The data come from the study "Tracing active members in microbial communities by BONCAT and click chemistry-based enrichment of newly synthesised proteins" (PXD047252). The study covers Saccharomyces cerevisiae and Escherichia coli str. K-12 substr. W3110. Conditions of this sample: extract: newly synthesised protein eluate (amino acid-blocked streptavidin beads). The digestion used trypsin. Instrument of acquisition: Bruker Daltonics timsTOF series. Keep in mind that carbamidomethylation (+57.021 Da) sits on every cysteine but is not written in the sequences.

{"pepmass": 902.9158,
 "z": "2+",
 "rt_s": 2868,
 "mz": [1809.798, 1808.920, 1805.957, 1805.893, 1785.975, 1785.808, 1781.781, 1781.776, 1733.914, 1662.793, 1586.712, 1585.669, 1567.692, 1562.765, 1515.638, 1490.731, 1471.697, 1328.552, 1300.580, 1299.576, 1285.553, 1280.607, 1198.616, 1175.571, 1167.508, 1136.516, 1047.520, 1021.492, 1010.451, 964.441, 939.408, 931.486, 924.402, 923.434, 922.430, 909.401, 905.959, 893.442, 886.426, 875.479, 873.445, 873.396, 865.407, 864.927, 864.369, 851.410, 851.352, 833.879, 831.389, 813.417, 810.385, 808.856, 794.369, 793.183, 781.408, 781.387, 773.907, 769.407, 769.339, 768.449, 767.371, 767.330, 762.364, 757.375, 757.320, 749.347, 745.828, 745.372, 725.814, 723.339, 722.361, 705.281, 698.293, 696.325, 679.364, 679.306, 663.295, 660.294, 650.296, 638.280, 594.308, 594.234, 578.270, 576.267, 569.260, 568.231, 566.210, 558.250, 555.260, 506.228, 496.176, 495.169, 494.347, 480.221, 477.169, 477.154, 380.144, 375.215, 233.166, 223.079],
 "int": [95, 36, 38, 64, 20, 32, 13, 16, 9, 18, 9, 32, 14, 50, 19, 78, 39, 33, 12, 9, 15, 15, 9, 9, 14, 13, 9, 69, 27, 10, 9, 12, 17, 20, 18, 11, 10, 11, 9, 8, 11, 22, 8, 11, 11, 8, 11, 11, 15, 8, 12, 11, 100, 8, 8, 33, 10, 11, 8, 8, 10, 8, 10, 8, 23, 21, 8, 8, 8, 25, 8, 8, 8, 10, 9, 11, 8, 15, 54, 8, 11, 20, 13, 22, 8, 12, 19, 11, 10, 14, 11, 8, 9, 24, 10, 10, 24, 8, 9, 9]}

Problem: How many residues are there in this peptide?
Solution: 16 residues in total.

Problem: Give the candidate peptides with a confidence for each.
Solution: FIEADFAQVDYTDAVT [0.99]

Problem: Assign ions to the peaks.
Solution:
  233.166 a2
  558.250 b5-H2O
  576.267 b5
  723.339 b6
  794.369 b7
  865.407 y8-H2O
  922.430 b8
  923.434 b8 13C
  1021.492 b9
  1136.516 b10
  1299.576 b11
  1300.580 b11 13C
  1515.638 b13
  1586.712 b14